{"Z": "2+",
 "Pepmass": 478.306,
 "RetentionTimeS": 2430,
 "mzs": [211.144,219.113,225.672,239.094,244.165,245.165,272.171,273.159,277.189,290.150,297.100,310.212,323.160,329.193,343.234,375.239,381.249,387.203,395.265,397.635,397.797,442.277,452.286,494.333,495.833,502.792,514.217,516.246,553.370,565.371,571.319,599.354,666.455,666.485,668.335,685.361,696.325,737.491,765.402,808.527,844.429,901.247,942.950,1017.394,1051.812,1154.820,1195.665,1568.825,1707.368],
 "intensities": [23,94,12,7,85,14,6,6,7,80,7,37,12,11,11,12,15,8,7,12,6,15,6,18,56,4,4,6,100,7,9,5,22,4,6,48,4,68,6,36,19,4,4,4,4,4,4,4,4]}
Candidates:
1. FAAIPLVPK, probability 90%
Elemental formula: C48H78N10O10
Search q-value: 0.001
Neutral mass: 954.597 Da
Cleavage: one end was not made by the enzyme
Annotation: 244.165 y2, 343.234 y3, 553.370 y5, 277.189 y5++, 666.455 y6, 737.491 y7, 808.527 y8, 219.113 b2, 290.150 b3, 211.144 internal IP, 310.212 internal PLV, 395.265 internal AIPL

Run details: Enzyme: trypsin. Measured on Orbitrap Exploris 480 (HCD).